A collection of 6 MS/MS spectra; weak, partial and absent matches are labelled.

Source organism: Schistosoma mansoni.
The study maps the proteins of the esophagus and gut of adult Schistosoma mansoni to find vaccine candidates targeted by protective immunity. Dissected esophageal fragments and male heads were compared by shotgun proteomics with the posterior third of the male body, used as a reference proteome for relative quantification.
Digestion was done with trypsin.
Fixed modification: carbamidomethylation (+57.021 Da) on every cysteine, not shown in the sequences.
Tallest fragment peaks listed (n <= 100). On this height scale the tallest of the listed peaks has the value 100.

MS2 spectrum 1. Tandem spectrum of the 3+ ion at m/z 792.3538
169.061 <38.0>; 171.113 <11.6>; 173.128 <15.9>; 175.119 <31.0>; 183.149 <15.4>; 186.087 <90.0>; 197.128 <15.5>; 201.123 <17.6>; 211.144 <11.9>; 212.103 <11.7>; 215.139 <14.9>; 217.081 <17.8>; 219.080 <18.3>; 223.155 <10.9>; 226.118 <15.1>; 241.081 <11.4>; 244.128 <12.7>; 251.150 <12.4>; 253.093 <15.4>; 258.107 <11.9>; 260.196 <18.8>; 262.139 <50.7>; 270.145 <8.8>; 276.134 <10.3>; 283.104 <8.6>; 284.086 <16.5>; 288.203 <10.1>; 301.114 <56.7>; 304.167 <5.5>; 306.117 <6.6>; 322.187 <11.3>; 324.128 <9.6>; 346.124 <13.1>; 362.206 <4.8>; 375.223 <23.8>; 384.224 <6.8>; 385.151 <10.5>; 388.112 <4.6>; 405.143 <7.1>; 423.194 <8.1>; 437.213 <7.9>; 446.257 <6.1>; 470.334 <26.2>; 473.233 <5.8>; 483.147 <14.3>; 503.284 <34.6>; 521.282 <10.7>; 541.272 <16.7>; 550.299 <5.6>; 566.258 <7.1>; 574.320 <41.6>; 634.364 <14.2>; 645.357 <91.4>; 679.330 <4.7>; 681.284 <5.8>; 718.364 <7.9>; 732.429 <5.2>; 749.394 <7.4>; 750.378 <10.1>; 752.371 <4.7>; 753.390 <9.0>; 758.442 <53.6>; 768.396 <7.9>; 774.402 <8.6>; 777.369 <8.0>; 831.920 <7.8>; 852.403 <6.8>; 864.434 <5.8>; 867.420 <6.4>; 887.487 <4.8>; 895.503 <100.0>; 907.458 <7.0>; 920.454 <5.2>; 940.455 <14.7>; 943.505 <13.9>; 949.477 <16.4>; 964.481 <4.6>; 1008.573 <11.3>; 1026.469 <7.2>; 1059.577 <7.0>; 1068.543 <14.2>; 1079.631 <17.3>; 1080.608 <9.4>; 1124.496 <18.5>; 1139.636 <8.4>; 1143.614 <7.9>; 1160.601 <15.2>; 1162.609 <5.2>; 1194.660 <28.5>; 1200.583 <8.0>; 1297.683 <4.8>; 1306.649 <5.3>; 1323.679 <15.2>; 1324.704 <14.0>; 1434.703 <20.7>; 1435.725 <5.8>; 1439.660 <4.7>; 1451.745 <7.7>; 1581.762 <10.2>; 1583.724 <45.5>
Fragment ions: {"y(2) +DK": 262.139, "y(3) +I": 375.223, "y(4) +A": 446.257, "y(5) +G": 503.284, "y(6) +A": 574.320, "y(7) +A": 645.357, "y(8) +I": 758.442, "y(9) +H": 895.503, "y(10) +I": 1008.573, "y(11) +A": 1079.631, "y(12) +D": 1194.660, "y(13) +E": 1323.679, "y(14) +Q": 1451.745, "y(16)++ +EM(+15.99)": 864.434, "b(2) +NA": 186.087, "b(3) +D": 301.114, "y(2)-H2O": 244.128, "y(13)-NH3": 1306.649, "y(14)-NH3": 1434.703, "y(15)-NH3": 1581.762, "b(2)-NH3": 169.061, "b(3)-H2O": 283.104, "b(3)-NH3": 284.086, "internal SE": 217.081, "internal MS": 219.080, "internal IH-CO": 223.155, "internal IH": 251.150, "internal QE": 258.107, "internal AIH": 322.187, "internal SEE": 346.124, "internal EM(+15.99)Q": 405.143, "internal DAIH": 437.213}
Peptide candidates:
1. NADMSEEM(+15.99)QEDAIHIAAGAIDK (confidence 75%)
2. NADM(+15.99)SEEMQEDAIHIAAGAIDK (confidence 25%)

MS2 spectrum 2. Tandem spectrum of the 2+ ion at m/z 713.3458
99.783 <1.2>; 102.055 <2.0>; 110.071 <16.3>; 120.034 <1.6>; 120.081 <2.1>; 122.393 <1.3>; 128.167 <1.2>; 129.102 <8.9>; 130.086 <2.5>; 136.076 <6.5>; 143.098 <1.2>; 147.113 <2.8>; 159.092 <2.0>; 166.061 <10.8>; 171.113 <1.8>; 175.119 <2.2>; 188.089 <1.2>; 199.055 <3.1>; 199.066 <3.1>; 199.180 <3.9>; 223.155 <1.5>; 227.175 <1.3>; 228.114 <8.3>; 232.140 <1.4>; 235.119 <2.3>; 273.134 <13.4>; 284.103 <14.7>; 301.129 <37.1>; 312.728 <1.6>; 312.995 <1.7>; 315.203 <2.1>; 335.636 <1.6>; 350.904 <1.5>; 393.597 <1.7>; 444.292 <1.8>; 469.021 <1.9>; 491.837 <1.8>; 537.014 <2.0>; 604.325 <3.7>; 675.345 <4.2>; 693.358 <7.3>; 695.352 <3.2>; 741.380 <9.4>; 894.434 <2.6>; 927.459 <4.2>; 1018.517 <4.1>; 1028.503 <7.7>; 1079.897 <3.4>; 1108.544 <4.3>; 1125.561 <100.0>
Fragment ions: {"y(1) +R": 175.119, "y(2) +G": 232.140, "y(4) +IV": 444.292, "y(5) +C": 604.325, "y(6) +H": 741.380, "y(7) +W": 927.459, "y(8) +T": 1028.503, "y(9) +P": 1125.561, "b(2) +YH": 301.129, "a(2)": 273.134, "internal HP": 235.119, "Imm-H": 110.071, "Imm-Y": 136.076, "Imm-W": 159.092}
Peptide candidates:
1. YHPTWHCIVGR (confidence 99%)
Cleavages seen: 8 of 10 | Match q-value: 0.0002 | Order not fixed by the main ion series: Y1-H2, I8-V9

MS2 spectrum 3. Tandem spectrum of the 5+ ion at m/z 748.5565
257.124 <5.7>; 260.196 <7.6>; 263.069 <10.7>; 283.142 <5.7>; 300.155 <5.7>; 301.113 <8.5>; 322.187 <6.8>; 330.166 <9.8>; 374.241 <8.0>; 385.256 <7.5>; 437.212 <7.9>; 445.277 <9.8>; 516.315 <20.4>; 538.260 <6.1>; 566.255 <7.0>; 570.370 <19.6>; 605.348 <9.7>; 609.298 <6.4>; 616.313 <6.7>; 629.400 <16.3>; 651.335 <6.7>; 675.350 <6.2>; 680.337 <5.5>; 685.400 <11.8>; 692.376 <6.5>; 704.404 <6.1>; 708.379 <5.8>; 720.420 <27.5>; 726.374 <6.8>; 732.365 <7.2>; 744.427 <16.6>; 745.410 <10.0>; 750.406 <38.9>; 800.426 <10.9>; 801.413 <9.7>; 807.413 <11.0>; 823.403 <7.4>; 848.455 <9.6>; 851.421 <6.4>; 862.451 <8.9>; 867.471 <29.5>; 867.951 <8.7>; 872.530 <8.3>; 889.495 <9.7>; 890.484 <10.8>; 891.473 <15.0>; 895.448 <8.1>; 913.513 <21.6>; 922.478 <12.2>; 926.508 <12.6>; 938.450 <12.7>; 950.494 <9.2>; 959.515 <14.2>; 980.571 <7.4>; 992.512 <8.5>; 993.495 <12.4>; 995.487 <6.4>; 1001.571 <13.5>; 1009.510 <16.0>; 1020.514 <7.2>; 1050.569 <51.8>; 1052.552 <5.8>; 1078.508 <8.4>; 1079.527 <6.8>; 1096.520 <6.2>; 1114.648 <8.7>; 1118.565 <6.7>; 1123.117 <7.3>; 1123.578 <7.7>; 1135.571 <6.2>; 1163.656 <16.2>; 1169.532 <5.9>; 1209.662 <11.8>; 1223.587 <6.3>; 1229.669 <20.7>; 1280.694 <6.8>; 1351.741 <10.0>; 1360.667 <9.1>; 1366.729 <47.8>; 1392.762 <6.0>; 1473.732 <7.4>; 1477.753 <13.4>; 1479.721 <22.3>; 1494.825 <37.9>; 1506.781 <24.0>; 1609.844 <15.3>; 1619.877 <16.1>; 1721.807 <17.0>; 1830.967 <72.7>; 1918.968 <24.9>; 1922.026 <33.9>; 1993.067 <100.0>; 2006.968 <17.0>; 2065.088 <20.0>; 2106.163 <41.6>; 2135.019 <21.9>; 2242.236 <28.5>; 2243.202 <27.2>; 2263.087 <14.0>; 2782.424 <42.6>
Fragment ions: {"y(2) +IK": 260.196, "y(3) +N": 374.241, "y(4) +A": 445.277, "y(5) +A": 516.315, "y(6) +I": 629.400, "y(7) +D": 744.427, "y(8) +K": 872.530, "y(9) +E": 1001.571, "y(10) +L": 1114.648, "y(11) +D": 1229.669, "y(12) +H": 1366.729, "y(13) +K": 1494.825, "y(14) +D": 1609.844, "y(18)": 1922.026, "y(19) +A": 1993.067, "y(20) +I": 2106.163, "y(21) +H": 2243.202, "y(27)++": 1473.732, "b(3) +NAD": 301.113, "y(12)-NH3++": 675.350, "y(26)-NH3": 2782.424, "internal AAN": 257.124, "internal DAI": 300.155, "internal AIH": 322.187, "internal DAIH": 437.212}
Peptide candidates:
1. NADM(+15.99)SEEM(+15.99)QEDAIHIAAGAIDKHDLEKDIAANIK (confidence 99%)
Cleavages seen: 19 of 33 | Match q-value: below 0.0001 | Order not fixed by the main ion series: N1-D3, M4-E7, M8-I13, A17-I20, I33-K34

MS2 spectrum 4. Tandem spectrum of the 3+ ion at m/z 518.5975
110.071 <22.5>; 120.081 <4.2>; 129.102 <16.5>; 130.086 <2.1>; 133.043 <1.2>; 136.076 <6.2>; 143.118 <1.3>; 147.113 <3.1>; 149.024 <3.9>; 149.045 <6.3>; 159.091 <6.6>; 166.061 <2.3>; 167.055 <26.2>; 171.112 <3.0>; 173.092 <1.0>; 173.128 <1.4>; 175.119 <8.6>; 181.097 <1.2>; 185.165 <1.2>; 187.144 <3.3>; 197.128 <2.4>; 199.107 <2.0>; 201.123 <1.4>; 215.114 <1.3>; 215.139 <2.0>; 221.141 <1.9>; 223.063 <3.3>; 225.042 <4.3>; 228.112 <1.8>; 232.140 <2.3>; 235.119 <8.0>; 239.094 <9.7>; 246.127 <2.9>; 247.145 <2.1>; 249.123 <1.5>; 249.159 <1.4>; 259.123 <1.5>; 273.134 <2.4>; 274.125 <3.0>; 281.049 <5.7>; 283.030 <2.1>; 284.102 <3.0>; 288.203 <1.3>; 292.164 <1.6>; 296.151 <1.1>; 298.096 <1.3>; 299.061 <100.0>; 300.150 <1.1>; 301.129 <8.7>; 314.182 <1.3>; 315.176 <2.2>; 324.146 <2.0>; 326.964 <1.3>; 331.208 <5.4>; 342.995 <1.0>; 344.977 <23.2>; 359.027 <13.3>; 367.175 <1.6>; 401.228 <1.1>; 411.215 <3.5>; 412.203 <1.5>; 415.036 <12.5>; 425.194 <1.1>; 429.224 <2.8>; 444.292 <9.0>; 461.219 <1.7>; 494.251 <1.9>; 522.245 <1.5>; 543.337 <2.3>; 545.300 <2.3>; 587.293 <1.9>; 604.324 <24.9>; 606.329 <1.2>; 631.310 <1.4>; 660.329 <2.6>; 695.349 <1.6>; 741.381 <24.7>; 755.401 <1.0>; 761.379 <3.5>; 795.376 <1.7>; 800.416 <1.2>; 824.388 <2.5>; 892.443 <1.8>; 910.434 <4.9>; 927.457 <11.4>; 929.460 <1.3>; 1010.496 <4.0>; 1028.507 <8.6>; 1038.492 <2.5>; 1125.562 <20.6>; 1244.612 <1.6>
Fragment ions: {"y(1) +R": 175.119, "y(2) +G": 232.140, "y(3) +V": 331.208, "y(4) +I": 444.292, "y(5) +C": 604.324, "y(6) +H": 741.381, "y(7) +W": 927.457, "y(8) +T": 1028.507, "y(9) +P": 1125.562, "b(2) +KY": 292.164, "b(3) +H": 429.224, "b(3)++": 215.114, "y(3)-NH3": 314.182, "y(5)-NH3": 587.293, "y(7)-NH3": 910.434, "y(8)-H2O": 1010.496, "y(10)-H2O": 1244.612, "b(3)-H2O": 411.215, "a(3)": 401.228, "internal TWH": 425.194, "internal HPTW": 522.245, "Imm-H": 110.071, "Imm-C(cam)": 133.043, "Imm-Y": 136.076, "Imm-W": 159.091}
Peptide candidates:
1. KYHPTWHCIVGR (confidence 99%)
Cleavages seen: 10 of 11 | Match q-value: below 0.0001 | Order not fixed by the main ion series: K1-Y2

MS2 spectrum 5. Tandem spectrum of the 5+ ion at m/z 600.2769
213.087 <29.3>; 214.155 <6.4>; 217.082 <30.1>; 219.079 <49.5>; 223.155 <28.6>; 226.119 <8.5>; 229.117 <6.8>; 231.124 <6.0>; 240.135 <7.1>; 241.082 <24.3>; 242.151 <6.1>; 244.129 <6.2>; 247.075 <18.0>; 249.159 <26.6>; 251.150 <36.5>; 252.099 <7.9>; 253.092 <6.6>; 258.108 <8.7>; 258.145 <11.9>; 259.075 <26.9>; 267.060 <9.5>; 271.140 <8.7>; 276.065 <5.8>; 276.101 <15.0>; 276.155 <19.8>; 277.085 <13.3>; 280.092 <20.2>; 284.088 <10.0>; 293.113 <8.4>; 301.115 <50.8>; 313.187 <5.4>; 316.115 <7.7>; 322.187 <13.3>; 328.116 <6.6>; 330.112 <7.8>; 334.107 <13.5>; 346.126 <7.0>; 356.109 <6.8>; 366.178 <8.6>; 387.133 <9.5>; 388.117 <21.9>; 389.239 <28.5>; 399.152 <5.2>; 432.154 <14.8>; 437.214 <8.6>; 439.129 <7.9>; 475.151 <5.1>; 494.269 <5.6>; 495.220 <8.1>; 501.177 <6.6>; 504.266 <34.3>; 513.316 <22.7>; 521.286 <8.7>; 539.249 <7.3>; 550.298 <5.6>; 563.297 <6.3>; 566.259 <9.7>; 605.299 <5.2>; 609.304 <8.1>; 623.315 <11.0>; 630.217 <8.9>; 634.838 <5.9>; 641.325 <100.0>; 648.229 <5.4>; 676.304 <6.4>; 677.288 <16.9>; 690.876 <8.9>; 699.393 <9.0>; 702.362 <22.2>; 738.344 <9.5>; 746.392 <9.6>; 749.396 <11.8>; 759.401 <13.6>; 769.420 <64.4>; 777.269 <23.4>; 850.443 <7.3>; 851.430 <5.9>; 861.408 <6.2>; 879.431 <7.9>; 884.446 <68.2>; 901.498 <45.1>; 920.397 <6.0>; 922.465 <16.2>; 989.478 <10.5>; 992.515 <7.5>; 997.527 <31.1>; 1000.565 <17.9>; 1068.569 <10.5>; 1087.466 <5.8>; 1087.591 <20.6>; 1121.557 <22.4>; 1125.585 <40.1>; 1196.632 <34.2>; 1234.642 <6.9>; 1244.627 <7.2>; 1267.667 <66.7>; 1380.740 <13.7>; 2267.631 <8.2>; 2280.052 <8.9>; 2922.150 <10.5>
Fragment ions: {"y(2) +EK": 276.155, "y(3) +L": 389.239, "y(4) +D": 504.266, "y(5) +H": 641.325, "y(6) +K": 769.420, "y(7) +D": 884.446, "y(8) +I": 997.527, "y(9) +A": 1068.569, "y(10) +G": 1125.585, "y(10)++": 563.297, "y(11) +A": 1196.632, "y(12) +A": 1267.667, "y(13) +I": 1380.740, "y(13)++": 690.876, "y(14)++ +H": 759.401, "b(3) +NAD": 301.115, "b(4) +M": 432.154, "b(6) +SE": 648.229, "b(7) +E": 777.269, "y(2)-H2O": 258.145, "y(5)-H2O": 623.315, "b(3)-NH3": 284.088, "b(5)-H2O": 501.177, "b(6)-H2O": 630.217, "internal SE": 217.082, "internal MS": 219.079, "internal IH-CO": 223.155, "internal ID": 229.117, "internal GAI": 242.151, "internal DK": 244.129, "internal DM": 247.075, "internal IH": 251.150, "internal HD": 253.092, "internal QE": 258.108, "internal EM(+15.99)-H2O": 259.075, "internal AAGA": 271.140, "internal M(+15.99)Q": 276.101, "internal EM(+15.99)": 277.085, "internal IAAG": 313.187, "internal EDA": 316.115, "internal AIH": 322.187, "internal SEE-H2O": 328.116, "internal DMS": 334.107, "internal SEE": 346.126, "internal HDL": 366.178, "internal DAIH": 437.214, "internal IDKH": 494.269, "internal HDLE": 495.220}
Peptide candidates:
1. NADMSEEM(+15.99)QEDAIHIAAGAIDKHDLEK (confidence 99%)
Cleavages seen: 17 of 26 | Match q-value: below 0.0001 | Order not fixed by the main ion series: N1-D3, S5-E6, M8-I13, E26-K27

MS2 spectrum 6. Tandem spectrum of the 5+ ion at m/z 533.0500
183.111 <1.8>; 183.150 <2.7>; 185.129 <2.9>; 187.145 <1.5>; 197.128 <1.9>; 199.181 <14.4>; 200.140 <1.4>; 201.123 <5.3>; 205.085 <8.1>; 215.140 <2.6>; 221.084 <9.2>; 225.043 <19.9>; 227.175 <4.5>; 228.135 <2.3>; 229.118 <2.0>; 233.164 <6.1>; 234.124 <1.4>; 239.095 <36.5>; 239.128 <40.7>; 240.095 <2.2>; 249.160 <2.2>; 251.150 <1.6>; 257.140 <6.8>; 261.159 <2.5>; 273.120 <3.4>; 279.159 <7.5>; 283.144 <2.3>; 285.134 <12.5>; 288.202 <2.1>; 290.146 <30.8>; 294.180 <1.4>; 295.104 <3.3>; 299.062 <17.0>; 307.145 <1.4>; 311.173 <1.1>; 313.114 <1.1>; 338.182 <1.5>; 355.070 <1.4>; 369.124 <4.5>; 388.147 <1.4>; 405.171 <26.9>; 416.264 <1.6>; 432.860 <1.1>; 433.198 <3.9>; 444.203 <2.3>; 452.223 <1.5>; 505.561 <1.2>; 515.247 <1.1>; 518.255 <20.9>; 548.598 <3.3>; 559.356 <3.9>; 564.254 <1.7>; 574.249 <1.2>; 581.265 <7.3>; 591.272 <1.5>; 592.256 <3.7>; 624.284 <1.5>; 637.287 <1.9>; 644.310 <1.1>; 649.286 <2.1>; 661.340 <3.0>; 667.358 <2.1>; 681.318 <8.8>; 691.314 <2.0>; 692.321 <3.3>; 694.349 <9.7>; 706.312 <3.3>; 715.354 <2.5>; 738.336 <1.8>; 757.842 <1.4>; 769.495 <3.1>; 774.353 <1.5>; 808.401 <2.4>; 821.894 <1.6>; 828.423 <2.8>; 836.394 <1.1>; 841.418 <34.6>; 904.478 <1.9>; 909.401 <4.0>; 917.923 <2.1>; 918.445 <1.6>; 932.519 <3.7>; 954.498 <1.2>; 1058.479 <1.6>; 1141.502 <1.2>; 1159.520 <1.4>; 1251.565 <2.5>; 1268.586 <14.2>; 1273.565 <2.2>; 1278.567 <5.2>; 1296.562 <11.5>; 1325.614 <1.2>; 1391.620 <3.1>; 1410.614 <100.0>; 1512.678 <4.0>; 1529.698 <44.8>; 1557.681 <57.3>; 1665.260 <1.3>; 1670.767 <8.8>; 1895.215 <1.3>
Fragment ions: {"y(2) +DR": 290.146, "y(3) +D": 405.171, "y(4) +L": 518.255, "y(5) +Y": 681.318, "b(2) +HF": 285.134, "b(5) +GSY": 592.256, "b(6) +V": 691.314, "b(10)": 1159.520, "b(11) +H": 1296.562, "b(11)+++": 432.860, "b(12) +N": 1410.614, "b(13) +F": 1557.681, "b(14) +I": 1670.767, "y(2)-NH3": 273.120, "y(3)-NH3": 388.147, "b(7)-H2O": 774.353, "b(10)-H2O": 1141.502, "b(11)-H2O": 1278.567, "a(2)": 257.140, "a(5)": 564.254, "internal VT-H2O": 183.111, "internal VT": 201.123, "internal LD": 229.118, "internal FI-CO": 233.164, "internal FI": 261.159, "internal VTH": 338.182}
Peptide candidates:
1. HFGSYVTHETHNFIYFYLDDR (confidence 99%)
Cleavages seen: 12 of 20 | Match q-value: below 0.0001 | Order not fixed by the main ion series: H1-F2, G3-Y5, T7-T10, Y15-F16, D20-R21